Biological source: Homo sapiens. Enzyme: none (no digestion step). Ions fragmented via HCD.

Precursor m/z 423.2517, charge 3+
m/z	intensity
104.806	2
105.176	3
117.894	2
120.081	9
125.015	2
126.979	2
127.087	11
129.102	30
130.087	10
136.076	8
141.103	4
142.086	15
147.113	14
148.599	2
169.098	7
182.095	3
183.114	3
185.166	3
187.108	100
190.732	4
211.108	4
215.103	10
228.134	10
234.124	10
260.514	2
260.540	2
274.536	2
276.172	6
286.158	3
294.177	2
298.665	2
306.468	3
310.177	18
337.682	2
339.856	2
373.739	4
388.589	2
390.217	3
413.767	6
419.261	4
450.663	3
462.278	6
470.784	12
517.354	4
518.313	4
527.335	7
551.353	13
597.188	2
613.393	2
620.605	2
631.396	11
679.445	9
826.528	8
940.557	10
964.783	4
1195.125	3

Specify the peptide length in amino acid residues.
10 residues.

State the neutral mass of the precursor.
Using (m/z − 1.00728) × 3, the mass is 1266.733 Da.

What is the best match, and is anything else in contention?
DVINFKKIYK (very strong)

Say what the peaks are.
120.081 imm(F); 129.102 y1-18; 130.087 y1-17; 136.076 imm(Y); 147.113 y1; 187.108 a2; 215.103 b2; 228.134 int IN; 276.172 int FK; 310.177 y2; 390.217 int NFK; 413.767 y6^2; 462.278 y7-17^2; 470.784 y7^2; 527.335 y8^2; 551.353 y4; 679.445 y5; 826.528 y6; 940.557 y7